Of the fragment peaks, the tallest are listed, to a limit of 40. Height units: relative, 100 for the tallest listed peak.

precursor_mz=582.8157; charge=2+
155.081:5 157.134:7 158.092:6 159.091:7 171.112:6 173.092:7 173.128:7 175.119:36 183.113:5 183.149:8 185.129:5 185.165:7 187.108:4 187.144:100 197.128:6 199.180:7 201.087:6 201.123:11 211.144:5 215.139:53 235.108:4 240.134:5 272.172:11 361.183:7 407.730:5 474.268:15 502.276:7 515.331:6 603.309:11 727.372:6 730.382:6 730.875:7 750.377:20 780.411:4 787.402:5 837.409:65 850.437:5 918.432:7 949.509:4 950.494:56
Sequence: TLISFEIGER - almost certain
Formula: C52H85N13O17
Matched intensity: 74%
Cleavages seen: 7 of 9
Protein match: Transcription termination/antitermination protein NusG (nusG, Q5LMP7)
Protein's organism: Ruegeria pomeroyi
Order not fixed by the main ion series: T1-L2, G8-E9
Peak labels: 158.092 y1-NH3 | 171.112 int. IG | 173.128 int. IS-CO | 175.119 y1 | 183.113 int. IS-H2O | 187.144 a2 | 197.128 b2-H2O | 201.123 int. IS | 215.139 b2 | 235.108 int. SF | 361.183 y3 | 474.268 y4 | 603.309 y5 | 750.377 y6 | 837.409 y7 | 950.494 y8

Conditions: The study's record names Alteromonas macleodii and Ruegeria pomeroyi DSS-3. Conditions of this sample: strain: DSS-3; material: cells; medium: glucose + acetate. The digestion used trypsin. Instrument used: Orbitrap Fusion.